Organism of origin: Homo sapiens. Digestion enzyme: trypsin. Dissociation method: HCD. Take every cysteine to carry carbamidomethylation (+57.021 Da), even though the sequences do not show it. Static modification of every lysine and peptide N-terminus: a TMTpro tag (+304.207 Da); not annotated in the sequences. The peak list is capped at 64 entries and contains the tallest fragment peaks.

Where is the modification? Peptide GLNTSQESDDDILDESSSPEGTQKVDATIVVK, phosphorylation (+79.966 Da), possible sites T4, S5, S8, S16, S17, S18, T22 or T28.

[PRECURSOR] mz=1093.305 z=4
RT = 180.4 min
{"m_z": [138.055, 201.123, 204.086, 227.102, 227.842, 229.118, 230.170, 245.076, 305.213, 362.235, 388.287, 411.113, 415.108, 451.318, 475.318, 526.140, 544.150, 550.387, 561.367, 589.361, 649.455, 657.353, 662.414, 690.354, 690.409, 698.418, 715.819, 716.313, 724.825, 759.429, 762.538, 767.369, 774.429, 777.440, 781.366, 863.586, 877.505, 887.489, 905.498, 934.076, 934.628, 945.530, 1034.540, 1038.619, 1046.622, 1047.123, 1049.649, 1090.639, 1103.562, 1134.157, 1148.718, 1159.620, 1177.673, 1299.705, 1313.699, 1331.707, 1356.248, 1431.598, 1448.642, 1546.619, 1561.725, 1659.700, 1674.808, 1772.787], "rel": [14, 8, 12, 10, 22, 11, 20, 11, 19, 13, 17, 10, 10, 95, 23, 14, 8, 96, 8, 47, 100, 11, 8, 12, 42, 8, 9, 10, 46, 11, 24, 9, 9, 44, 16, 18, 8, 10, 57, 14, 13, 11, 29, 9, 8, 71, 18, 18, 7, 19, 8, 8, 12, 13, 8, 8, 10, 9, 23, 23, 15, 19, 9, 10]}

Agreement with b5+ at 777.440, b6+ at 905.498 and b7+ at 1034.540 is found for S8 but not for S5. A fit to b4+ at 690.409, b5+ at 777.440 and b6+ at 905.498 is obtained with S8 and not with T4. Putting the modification on S8 matches y19++ at 1299.705, b11+ at 1546.619 and b12+ at 1659.700; putting it on S16 does not. The modification is assigned to S8: GLNTSQES[Phospho]DDDILDESSSPEGTQKVDATIVVK.

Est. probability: 0.99
Annotated peaks:
  201.12 internal-DI-CO
  227.10 internal-PE
  229.12 internal-DI
  245.08 internal-DE
  305.21 tag ion
  362.24 b1+
  451.32 y1+
  475.32 b2+
  550.39 y2+
  561.37 a3+
  589.36 b3+
  649.46 y3+
  662.41 a4+
  690.41 b4+
  698.42 y14+++
  759.43 b5-H2O+
  762.54 y4+
  777.44 b5+
  863.59 y5+
  877.51 a6+
  887.49 b6-H2O+
  905.50 b6+
  934.08 y12++
  934.63 y6+
  945.53 internal-PEGTQK
  1034.54 b7+
  1038.62 y14-NH3++
  1047.12 y14++
  1049.65 y7+
  1090.64 y15++
  1103.56 b8-H3PO4+
  1134.16 y16++
  1148.72 y8+
  1177.67 y17++
  1299.71 y19++
  1356.25 y20++
  1431.60 b10+
  1448.64 b11-H3PO4+
  1546.62 b11+
  1561.73 b12-H3PO4+
  1659.70 b12+
  1674.81 b13-H3PO4+
  1772.79 b13+